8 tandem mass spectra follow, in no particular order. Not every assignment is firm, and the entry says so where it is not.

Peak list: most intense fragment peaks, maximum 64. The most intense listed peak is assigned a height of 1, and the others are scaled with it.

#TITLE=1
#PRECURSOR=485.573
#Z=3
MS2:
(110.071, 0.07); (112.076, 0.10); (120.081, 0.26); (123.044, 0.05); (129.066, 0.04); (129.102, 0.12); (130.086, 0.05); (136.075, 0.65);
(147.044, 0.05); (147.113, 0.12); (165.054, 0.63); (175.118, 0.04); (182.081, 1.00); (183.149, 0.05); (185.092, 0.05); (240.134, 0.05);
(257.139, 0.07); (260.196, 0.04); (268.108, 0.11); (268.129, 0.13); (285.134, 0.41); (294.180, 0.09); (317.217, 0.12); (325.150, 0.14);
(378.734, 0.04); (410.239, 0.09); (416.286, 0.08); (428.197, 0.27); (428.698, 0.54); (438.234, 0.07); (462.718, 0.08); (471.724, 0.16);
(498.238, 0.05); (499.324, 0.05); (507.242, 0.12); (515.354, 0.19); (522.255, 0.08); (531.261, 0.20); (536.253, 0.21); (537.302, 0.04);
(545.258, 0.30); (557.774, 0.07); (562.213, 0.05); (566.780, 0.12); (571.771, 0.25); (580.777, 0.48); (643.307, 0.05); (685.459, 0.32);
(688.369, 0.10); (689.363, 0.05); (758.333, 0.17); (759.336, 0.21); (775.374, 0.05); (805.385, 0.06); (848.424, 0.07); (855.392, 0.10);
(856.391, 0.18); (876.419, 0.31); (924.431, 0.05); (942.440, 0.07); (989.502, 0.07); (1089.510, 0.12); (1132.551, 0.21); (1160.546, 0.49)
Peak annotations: y1 182.08, b2 285.13, b8 942.44, b8++ 471.72, b9 1089.51, b9++ 545.26, b10 1160.55, b10++ 580.78, b8-H2O 924.43, b8-H2O++ 462.72, b9-H2O++ 536.25, b10-H2O++ 571.77, a2 257.14, a10 1132.55, immonium H 110.07, immonium F 120.08, immonium Y 136.08
Proposed sequence: FHTSRPESFAIY (80%)

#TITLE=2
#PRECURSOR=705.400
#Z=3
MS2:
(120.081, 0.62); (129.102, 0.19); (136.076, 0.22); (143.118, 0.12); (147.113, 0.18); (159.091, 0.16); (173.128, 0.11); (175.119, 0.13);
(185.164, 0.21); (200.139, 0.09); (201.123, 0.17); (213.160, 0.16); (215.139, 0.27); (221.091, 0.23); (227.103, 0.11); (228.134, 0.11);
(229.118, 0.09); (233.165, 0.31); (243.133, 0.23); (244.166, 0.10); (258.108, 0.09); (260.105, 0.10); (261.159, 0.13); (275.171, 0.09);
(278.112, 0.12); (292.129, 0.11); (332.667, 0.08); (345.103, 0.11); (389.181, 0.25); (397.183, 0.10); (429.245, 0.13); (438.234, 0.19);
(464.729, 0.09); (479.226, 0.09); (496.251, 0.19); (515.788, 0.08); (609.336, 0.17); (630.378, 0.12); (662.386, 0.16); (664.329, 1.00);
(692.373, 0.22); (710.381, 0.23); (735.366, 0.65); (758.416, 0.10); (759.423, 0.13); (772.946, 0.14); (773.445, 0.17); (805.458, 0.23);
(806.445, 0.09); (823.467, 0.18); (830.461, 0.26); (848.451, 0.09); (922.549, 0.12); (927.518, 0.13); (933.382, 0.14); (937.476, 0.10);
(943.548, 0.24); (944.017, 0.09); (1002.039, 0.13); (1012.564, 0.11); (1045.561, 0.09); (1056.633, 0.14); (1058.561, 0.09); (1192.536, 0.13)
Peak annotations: y1 147.11, y5 630.38, y6 759.42, y7 830.46, y8 943.55, y9 1056.63, y15++ 927.52, b2 261.16, b8 1058.56, y1-H2O 129.10, b7-NH3++ 464.73, a2 233.17, immonium F 120.08
Proposed sequence: FLEQQNK[Carbamidomethyl]ILLAELEQLK (35%)

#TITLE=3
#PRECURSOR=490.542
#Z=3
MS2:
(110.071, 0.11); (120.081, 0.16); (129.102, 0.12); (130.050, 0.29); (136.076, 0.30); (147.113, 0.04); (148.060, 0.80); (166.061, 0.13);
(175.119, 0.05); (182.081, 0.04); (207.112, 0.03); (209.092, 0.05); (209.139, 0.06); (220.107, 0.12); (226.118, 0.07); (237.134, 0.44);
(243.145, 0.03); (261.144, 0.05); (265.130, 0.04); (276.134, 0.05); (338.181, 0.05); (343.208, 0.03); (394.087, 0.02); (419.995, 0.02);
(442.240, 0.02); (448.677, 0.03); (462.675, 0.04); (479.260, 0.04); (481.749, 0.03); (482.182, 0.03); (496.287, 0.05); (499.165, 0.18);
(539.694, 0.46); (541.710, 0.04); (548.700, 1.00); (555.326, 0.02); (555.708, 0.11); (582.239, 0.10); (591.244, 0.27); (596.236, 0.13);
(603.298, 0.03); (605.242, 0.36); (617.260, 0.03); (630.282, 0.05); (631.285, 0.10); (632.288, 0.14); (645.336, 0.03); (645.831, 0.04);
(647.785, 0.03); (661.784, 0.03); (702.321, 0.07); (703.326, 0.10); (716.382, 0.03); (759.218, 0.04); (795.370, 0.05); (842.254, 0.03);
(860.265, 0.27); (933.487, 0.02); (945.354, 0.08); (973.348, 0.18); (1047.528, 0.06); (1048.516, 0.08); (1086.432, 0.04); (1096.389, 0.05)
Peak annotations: y1 148.06, y2 261.14, b2 237.13, b3 338.18, b7++ 462.68, b9 1096.39, b9++ 548.70, b10++ 605.24, b11++ 661.78, y1-H2O 130.05, b8-H2O++ 482.18, b9-H2O++ 539.69, b10-H2O++ 596.24, a2 209.14, immonium H 110.07
Proposed sequence: VHTEC[Carbamidomethyl]C[Carbamidomethyl]HGDLLE (99%)
Specificity: one end was not made by the enzyme
Order not shown by the fragments: V1-H2, E4-H7, G8-D9

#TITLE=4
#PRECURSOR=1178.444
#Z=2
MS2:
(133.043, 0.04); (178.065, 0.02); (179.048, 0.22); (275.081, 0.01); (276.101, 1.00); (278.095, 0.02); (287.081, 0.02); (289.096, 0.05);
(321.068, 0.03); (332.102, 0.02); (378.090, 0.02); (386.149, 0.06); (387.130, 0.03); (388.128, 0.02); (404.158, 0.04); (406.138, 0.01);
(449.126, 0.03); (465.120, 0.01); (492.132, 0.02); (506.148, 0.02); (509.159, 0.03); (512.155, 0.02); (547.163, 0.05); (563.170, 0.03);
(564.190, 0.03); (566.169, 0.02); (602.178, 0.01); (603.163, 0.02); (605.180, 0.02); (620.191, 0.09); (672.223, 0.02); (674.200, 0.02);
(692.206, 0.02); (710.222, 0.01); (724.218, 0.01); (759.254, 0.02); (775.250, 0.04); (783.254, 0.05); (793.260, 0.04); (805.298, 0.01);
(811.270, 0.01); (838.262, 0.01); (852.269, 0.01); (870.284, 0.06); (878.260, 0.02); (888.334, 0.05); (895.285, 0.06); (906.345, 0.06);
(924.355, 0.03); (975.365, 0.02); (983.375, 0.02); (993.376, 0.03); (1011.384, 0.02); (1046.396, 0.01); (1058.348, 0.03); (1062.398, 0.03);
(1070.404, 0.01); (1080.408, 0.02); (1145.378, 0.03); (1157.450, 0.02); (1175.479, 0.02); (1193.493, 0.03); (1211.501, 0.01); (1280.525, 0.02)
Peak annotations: y1 179.05, y2 276.10, y3 404.16, y4 564.19, y5 724.22, y7 838.26, y8 895.29, y9 1058.35, y10 1145.38, b4 406.14, b5 566.17, b7 710.22, b8 811.27, b9 924.36, b10 1011.38, b12 1211.50, y3-H2O 386.15, y3-NH3 387.13, y4-NH3 547.16, y8-NH3 878.26, b4-H2O 388.13, b6-H2O 605.18, b7-H2O 692.21, b8-H2O 793.26, b9-H2O 906.35, b10-H2O 993.38, b11-H2O 1080.41, b12-H2O 1193.49, b13-H2O 1280.53, internal GGC[Carbamidomethyl] 275.08, internal C[Carbamidomethyl]Q 289.10, internal C[Carbamidomethyl]C[Carbamidomethyl] 321.07, internal GGGC[Carbamidomethyl] 332.10, internal C[Carbamidomethyl]C[Carbamidomethyl]G 378.09, internal C[Carbamidomethyl]C[Carbamidomethyl]Q 449.13, internal GSC[Carbamidomethyl]C[Carbamidomethyl] 465.12, internal GC[Carbamidomethyl]C[Carbamidomethyl]Q 506.15, immonium C(cam) 133.04
Proposed sequence: TGSC[Carbamidomethyl]C[Carbamidomethyl]GSTLSSLSYGGGC[Carbamidomethyl]C[Carbamidomethyl]QPC[Carbamidomethyl] (99%)
Specificity: one end was not made by the enzyme
Order not shown by the fragments: T1-C4, G6-S7, S11-L12

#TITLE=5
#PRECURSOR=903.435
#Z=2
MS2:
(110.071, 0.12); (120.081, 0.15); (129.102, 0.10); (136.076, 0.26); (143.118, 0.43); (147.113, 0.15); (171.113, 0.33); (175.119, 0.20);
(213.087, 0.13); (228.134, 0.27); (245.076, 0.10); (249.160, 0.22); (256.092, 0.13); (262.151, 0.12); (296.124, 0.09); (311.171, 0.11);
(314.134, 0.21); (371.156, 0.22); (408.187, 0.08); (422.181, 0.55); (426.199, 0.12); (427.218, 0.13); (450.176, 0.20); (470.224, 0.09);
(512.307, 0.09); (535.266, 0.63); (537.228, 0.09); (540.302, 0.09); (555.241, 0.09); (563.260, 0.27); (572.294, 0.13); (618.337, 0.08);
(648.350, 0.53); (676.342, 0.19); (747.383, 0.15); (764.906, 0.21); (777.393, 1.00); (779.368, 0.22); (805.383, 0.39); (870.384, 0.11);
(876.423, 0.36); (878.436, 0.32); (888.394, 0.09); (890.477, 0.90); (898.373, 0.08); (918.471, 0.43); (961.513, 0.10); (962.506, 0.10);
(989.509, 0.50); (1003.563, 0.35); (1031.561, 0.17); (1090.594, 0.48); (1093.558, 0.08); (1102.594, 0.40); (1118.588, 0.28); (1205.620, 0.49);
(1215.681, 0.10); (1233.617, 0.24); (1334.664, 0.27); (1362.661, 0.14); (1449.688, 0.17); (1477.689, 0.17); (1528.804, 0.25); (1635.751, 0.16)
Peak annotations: y1 175.12, y2 262.15, y3 422.18, y4 535.27, y5 648.35, y6 777.39, y7 890.48, y8 1003.56, y9 1118.59, y10 1233.62, y11 1362.66, y12 1477.69, y14 1635.75, b2 171.11, b3 228.13, b4-H2O 311.17, b5-H2O 426.20, b6-H2O 555.24, b9-H2O 898.37, a2 143.12, internal DE 245.08
Proposed sequence: GLGTDEDS[Formyl]LIEIIC[Carbamidomethyl]SR (65%)

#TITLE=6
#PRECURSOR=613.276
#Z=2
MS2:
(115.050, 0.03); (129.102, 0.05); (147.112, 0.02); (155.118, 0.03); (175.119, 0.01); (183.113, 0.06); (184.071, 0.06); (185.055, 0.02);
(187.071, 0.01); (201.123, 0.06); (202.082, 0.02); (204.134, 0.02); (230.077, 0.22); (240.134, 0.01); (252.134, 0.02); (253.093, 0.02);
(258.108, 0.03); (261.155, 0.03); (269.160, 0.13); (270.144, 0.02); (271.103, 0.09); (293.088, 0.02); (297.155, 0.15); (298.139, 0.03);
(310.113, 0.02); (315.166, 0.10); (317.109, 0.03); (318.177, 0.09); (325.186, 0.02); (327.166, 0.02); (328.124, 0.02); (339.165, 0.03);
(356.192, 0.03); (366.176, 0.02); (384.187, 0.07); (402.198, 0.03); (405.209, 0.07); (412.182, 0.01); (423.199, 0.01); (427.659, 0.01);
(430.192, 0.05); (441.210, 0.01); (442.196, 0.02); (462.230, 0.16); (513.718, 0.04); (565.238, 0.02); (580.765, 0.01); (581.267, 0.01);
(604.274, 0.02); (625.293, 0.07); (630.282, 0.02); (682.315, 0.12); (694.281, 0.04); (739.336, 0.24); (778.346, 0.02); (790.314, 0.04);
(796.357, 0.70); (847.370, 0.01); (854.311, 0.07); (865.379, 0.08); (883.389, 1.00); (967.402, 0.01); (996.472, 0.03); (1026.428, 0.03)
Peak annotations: y1 147.11, y2 204.13, y3 261.16, y4 318.18, y5 405.21, y6 462.23, y7 625.29, y8 682.32, y9 739.34, y10 796.36, y11 883.39, y11++ 442.20, y12 996.47, b2 115.05, b3 230.08, b5 430.19, y1-H2O 129.10, y10-H2O 778.35, y11-H2O 865.38, b5-H2O 412.18, a3 202.08, a5 402.20, parent-H2O++ 604.27, internal IS-H2O 183.11, internal IS 201.12, internal ISGG 315.17
Proposed sequence: GGS[Formyl]ISGGGYGSGGGK (60%) or [Formyl]-GGSISGGGYGSGGGK (20%)
Localization is not certain.

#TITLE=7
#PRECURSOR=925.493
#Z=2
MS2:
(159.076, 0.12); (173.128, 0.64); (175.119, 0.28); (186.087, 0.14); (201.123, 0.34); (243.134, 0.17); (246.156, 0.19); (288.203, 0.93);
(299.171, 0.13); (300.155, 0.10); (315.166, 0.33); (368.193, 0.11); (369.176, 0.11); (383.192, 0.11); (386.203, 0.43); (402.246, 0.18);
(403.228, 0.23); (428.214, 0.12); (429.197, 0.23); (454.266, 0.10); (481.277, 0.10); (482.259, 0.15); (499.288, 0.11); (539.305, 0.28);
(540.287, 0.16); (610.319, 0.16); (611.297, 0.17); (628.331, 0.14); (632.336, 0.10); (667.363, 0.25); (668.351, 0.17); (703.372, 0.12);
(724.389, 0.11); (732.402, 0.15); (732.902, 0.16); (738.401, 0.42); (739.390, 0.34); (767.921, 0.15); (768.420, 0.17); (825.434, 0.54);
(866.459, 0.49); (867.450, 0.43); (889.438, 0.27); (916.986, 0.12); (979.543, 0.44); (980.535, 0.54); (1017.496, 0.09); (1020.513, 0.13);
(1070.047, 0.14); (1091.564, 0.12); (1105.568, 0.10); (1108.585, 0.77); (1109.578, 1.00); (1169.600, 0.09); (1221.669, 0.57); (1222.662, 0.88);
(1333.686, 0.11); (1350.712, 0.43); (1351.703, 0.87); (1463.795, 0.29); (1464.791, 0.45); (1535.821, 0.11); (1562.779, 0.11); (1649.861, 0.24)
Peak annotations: y1 175.12, y2 288.20, y3 402.25, y4 539.31, y5 667.36, y6 738.40, y7 867.45, y8 980.54, y9 1109.58, y10 1222.66, y11 1351.70, y12 1464.79, y12++ 732.90, y13 1535.82, y13++ 768.42, y14 1649.86, y14++ 825.43, b2 201.12, b3 315.17, b4 386.20, b5 499.29, b6 628.33, b14 1562.78, y9-H2O 1091.56, y11-H2O 1333.69, y15-NH3++ 866.46, b4-H2O 368.19, b4-NH3 369.18, b5-H2O 481.28, b5-NH3 482.26, b6-H2O 610.32, b6-NH3 611.30, b7-NH3 724.39, a2 173.13, parent-NH3++ 916.99, internal NA 186.09, internal LE 243.13, internal NAL 299.17, internal NALE 428.21
Proposed sequence: TVNALEIELQ[Deamidated]AQHNLR (65%) or TVNALEIELQAQHN[Deamidated]LR (10%) or TVNALEIELQAQ[Deamidated]HNLR (5%)
Localization is not certain.

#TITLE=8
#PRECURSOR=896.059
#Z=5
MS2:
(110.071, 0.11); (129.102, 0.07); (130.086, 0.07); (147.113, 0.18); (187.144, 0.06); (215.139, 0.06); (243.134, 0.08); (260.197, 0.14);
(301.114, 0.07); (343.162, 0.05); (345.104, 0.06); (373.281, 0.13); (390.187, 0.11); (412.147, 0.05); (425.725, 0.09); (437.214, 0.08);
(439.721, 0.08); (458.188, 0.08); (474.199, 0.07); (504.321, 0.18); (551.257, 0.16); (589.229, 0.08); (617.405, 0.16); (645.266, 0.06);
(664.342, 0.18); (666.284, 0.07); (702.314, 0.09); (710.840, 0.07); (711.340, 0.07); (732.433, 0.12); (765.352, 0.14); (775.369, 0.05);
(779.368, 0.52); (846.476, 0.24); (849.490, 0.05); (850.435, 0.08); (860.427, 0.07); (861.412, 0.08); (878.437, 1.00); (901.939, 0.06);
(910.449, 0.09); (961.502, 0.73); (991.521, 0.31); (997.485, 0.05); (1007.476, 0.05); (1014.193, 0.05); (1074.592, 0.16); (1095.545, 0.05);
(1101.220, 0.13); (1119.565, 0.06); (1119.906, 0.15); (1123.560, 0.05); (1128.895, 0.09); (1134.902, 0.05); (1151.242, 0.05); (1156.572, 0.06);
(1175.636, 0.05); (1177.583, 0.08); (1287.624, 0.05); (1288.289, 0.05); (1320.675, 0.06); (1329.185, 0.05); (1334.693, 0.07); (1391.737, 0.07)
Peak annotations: y1 147.11, y2 260.20, y3 373.28, y3++ 187.14, y4 504.32, y5 617.41, y6 732.43, y7 846.48, y8 961.50, y9 1074.59, y10 1175.64, y16++ 910.45, y24++ 1334.69, y30+++ 1119.57, b4 437.21, b5 551.26, b6 664.34, b7 779.37, b7++ 390.19, b8 878.44, b8++ 439.72, b9 991.52, b11 1177.58, b13++ 710.84, b18++ 997.49, b24++ 1329.19, b30+++ 1101.22, b31+++ 1134.90, y1-H2O 129.10, y1-NH3 130.09, y16-NH3++ 901.94, b8-H2O 860.43, b8-NH3 861.41, b24-NH3++ 1320.68, internal IT 215.14, internal LE 243.13, internal EGN 301.11, internal NID 343.16, internal DND 345.10, internal LDND 458.19, internal PNFN[Deamidated] 474.20, internal PNFN[Deamidated]GN 645.27, immonium H 110.07, b13++ isotope 711.34, y30+++ isotope 1119.91
Proposed sequence: LGEHNIDVLEGNEQFINAAKIITHPNFN[Deamidated]GNTLDNDIMLIK (70%) or LGEHNIDVLEGNEQFINAAKIITHPN[Deamidated]FNGNTLDNDIMLIK (15%) or LGEHNIDVLEGNEQFINAAKIITHPNFNGN[Deamidated]TLDNDIMLIK (10%)
Localization is not certain.

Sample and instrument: The biological material was derived from Homo sapiens. Glomeruli were laser-microdissected from formalin-fixed kidney allograft biopsies to characterise the glomerular proteome of active and chronic active antibody-mediated rejection compared with stable graft controls. Each biopsy was analysed in duplicate by label-free proteomics. Fifty glomerular sections laser-microdissected from FFPE biopsies; formalin cross-link reversal, short SDS-PAGE, in-gel trypsin digestion; nanoLC C18 50 cm, 55 min gradient, Orbitrap Fusion Lumos positive DDA HCD; Mascot search, label-free XIC quantification. Peptides were produced with trypsin as the protease. What were the spectra measured on? Orbitrap Fusion Lumos.